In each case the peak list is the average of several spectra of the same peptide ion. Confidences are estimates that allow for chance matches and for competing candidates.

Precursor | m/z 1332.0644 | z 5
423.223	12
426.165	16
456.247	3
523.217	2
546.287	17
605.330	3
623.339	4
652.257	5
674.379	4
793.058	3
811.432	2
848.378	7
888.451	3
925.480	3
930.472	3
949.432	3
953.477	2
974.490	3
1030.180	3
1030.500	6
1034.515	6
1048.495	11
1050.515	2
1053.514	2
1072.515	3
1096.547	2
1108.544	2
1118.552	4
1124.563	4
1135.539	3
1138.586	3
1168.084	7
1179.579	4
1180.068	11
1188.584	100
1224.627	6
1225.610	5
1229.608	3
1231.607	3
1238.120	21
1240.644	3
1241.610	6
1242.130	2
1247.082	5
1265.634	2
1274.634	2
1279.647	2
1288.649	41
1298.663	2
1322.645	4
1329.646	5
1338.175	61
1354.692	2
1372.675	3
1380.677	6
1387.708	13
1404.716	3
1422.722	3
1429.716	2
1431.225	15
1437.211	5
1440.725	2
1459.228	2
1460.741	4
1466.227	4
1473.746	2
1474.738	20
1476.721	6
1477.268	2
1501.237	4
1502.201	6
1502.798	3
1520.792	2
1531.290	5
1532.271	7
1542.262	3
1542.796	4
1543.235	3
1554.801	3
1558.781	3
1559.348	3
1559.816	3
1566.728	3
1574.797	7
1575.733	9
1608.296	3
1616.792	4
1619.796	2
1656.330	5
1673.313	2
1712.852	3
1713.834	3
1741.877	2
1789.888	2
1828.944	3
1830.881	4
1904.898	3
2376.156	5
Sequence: DYFPEPVTVSWNSGALTSGVHTFPAVLQSSGLYSLSSVVTVPSSSLGTQTYICNVNHKPSNTK
Chance of being right: 99%
Calculated monoisotopic mass: 6655.2857 Da
Explained intensity: 74%
Annotation: 423.223 internal PEPV, 426.165 b3, 523.217 b4, 546.287 y5, 623.339 internal PEPVTV, 652.257 b5, 674.379 y6, 811.432 y7, 848.378 b7, 925.480 y8, 949.432 b8, 1030.500 b9-H2O, 1048.495 b9, 1096.547 y20++, 1135.539 b10, 1138.586 y10, 1179.579 y22-H2O++, 1180.068 y22-NH3++, 1188.584 y22++, 1229.608 y23-NH3++, 1238.120 y23++, 1241.610 y11, 1247.082 b23++, 1279.647 y24-H2O++, 1288.649 y24++, 1322.645 b25-NH3++, 1329.646 y25-NH3++, 1338.175 y25++, 1354.692 y12, 1380.677 b26++, 1387.708 y26++, 1422.722 y27-NH3++, 1431.225 y27++, 1437.211 b27++, 1466.227 y28-NH3++, 1474.738 y28++, 1501.237 b28++, 1531.290 y29++, 1574.797 y30++, 1608.296 b31-NH3++, 1616.792 b31++, 1656.330 y31++, 1673.313 b32++, 1712.852 y32++, 1789.888 b34-NH3++, 1830.881 y16-NH3, 1904.898 y17, 2376.156 y22

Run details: For these spectra the fragmentation method was HCD.